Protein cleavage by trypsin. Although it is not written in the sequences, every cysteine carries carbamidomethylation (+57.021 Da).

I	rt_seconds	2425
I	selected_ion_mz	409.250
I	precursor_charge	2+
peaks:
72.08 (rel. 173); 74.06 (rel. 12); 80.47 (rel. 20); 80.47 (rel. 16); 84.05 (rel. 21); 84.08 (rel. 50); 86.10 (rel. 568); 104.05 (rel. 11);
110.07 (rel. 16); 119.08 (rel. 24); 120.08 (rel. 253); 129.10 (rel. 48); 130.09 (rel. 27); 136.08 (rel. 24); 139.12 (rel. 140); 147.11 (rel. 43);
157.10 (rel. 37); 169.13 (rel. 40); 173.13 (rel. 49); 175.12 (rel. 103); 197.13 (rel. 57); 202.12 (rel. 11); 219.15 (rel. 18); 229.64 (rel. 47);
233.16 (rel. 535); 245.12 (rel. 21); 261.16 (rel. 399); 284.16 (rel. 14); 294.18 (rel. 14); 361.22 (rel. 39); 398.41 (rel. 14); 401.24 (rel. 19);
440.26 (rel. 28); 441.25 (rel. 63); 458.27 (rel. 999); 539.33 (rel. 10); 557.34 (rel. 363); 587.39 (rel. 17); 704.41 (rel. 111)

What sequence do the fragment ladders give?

Precursor m/z 409.250 at 2+ works out to 816.485 Da neutral mass.

y ladder, read from the C-terminal end, beginning with water plus a proton (19.018):
y1 175.12: +156.10 = R
y3 361.22: +186.10 = a gap that fits S + V (order open)
y4 458.27: +97.05 = P
y5 557.34: +99.07 = V
y6 704.41: +147.07 = F
Last y ion to whole peptide (MH+): 113.08 = L/I

These singly charged ions give only part of the sequence: LFVP[gap 186.10]R. Leu and Ile weigh the same, so both are written L.

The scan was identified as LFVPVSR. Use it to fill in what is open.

VS accounts for the 186.10 gap (calc. 186.100).
The peptide's calculated mass is 816.486 Da.

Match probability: 99%
Explained peaks: 175.12 = y1, 361.22 = y3, 458.27 = y4, 229.64 = y4^2+, 557.34 = y5, 704.41 = y6, 261.16 = b2, 245.12 = y2-NH3, 440.26 = y4-H2O, 441.25 = y4-NH3, 539.33 = y5-H2O, 233.16 = a2, 169.13 = internal VP-CO, 197.13 = internal VP, 284.16 = internal PVS, 72.08 = imm V, 86.10 = imm L/I, 120.08 = imm F